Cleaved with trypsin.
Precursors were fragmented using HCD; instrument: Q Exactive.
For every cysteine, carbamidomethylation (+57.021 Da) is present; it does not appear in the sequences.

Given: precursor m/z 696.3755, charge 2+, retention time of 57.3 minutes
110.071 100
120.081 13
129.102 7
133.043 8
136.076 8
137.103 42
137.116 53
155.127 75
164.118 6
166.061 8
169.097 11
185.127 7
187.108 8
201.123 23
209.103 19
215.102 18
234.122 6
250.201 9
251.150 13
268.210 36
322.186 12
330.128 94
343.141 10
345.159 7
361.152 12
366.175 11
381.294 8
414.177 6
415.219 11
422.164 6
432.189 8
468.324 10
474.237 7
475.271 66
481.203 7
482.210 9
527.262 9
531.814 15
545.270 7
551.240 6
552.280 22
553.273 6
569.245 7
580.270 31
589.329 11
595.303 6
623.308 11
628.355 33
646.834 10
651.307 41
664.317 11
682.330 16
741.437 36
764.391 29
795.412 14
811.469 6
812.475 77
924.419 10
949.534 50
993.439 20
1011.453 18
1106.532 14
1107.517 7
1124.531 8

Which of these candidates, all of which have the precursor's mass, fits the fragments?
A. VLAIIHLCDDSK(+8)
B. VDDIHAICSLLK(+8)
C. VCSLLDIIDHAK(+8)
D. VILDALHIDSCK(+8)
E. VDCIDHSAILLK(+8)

Selected: B, VDDIHAICSLLK(+8). Compare the matched b and y ions: 2 for A, 20 for B, 2 for C, 2 for D and 9 for E.

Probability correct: 99%
Fragment annotation: 110.071 (imm. H); 133.043 (imm. C(cam)); 137.116 (y1-H2O); 155.127 (y1); 185.127 (internal-AI); 187.108 (a2); 201.123 (internal-SL); 209.103 (internal-HA); 215.102 (b2); 250.201 (y2-H2O); 251.150 (internal-IH); 268.210 (y2); 322.186 (internal-IHA); 330.128 (b3); 343.141 (internal-ICS-H2O); 345.159 (internal-AIC); 361.152 (internal-ICS); 366.175 (internal-DIH); 381.294 (y3); 432.189 (internal-AICS); 468.324 (y4); 474.237 (internal-ICSL); 475.271 (y8^2+); 481.203 (internal-DDIH); 531.814 (y9^2+); 580.270 (b5); 589.329 (y10^2+); 623.308 (a6); 628.355 (y5); 646.834 (y11^2+); 651.307 (b6); 741.437 (y6); 764.391 (b7); 812.475 (y7); 924.419 (b8); 949.534 (y8); 993.439 (b9-H2O); 1011.453 (b9); 1106.532 (b10-H2O); 1124.531 (b10)